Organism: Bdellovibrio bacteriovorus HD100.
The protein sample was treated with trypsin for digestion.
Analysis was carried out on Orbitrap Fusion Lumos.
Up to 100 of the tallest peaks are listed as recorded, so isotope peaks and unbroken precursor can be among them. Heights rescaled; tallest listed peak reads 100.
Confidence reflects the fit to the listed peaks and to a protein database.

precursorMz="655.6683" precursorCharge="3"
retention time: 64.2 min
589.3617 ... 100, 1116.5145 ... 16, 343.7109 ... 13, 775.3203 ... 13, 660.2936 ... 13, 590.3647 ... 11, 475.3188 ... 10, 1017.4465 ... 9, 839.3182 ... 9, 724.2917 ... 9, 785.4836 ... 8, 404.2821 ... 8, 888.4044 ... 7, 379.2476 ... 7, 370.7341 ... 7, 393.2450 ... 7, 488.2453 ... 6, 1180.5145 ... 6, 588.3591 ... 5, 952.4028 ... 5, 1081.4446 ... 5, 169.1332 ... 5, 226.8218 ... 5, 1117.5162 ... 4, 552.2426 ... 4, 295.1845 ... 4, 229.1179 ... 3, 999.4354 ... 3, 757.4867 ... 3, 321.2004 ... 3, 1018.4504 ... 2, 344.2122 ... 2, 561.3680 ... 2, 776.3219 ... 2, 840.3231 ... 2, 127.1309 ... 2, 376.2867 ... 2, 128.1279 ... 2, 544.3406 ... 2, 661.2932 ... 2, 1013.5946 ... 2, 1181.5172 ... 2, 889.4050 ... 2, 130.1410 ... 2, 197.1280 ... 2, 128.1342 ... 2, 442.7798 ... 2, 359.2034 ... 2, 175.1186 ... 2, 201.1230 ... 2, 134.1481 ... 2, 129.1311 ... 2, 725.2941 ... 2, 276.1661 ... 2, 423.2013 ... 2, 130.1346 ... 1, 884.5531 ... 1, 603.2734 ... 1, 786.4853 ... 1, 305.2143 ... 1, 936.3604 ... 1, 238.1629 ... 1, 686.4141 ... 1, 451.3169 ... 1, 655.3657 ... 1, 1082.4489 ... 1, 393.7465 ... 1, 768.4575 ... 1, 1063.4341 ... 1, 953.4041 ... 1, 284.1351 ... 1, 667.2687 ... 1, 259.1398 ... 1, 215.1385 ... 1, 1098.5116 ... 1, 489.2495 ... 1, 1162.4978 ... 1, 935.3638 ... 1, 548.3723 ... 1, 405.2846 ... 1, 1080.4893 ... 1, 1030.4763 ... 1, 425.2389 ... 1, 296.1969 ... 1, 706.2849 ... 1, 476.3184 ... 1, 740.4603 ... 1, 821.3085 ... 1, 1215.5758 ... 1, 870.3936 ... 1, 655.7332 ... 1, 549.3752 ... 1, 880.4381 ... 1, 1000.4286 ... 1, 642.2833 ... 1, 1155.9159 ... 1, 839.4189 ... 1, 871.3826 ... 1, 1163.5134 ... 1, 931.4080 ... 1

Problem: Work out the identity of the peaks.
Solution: 175.1186 is y1 +R, 276.1661 is y2 +T, 423.2013 is y3 +M[Oxidation], 552.2426 is y4 +E, 667.2687 is y5 +D, 724.2917 is y6 +G, 839.3182 is y7 +D, 952.4028 is y8 +L, 1081.4446 is y9 +E, 1180.5145 is y10 +V, 404.2821 is b1 +[TMTpro]-V, 475.3188 is b2 +A, 589.3617 is b3 +N, 686.4141 is b4 +P, 785.4836 is b5 +V, 884.5531 is b6 +V, 1013.5946 is b7 +E, 259.1398 is y2-NH3, 359.2034 is y3-CH4SO, 488.2453 is y4-CH4SO, 603.2734 is y5-CH4SO, 660.2936 is y6-CH4SO, 706.2849 is y6-H2O, 775.3203 is y7-CH4SO, 821.3085 is y7-H2O, 888.4044 is y8-CH4SO, 1017.4465 is y9-CH4SO, 1063.4341 is y9-H2O, 1116.5145 is y10-CH4SO, 1162.4978 is y10-H2O, 1215.5758 is y11-CH4SO, 768.4575 is b5-NH3, 376.2867 is a1, 561.3680 is a3, 757.4867 is a5, 169.1332 is internal-PV-CO, 197.1280 is internal-PV, 201.1230 is internal-VE-CO, 229.1179 is internal-VE, 296.1969 is internal-PVV, 425.2389 is internal-PVVE, 305.2143 is cleaved tag, 127.1309 is reporter ion, 128.1279 is reporter ion, 128.1342 is reporter ion, 129.1311 is reporter ion, 130.1346 is reporter ion, 130.1410 is reporter ion, 134.1481 is reporter ion, 405.2846 is b1 iso1, 476.3184 is b2 iso1, 489.2495 is y4-CH4SO iso1, 590.3647 is b3 iso1, 661.2932 is y6-CH4SO iso1, 725.2941 is y6 iso1, 776.3219 is y7-CH4SO iso1, 786.4853 is b5 iso1, 840.3231 is y7 iso1, 889.4050 is y8-CH4SO iso1, 953.4041 is y8 iso1, 1018.4504 is y9-CH4SO iso1, 1082.4489 is y9 iso1, 1117.5162 is y10-CH4SO iso1, 1181.5172 is y10 iso1

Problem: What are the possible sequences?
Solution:
1) [TMTpro]-VANPVVELDGDEM[Oxidation]TR [99%]

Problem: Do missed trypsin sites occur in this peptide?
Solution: Count: 0.

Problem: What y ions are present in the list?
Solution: y1, y2, y3, y4, y5, y6, y7, y8, y9 and y10.

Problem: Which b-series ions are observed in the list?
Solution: b1, b2, b3, b4, b5, b6 and b7.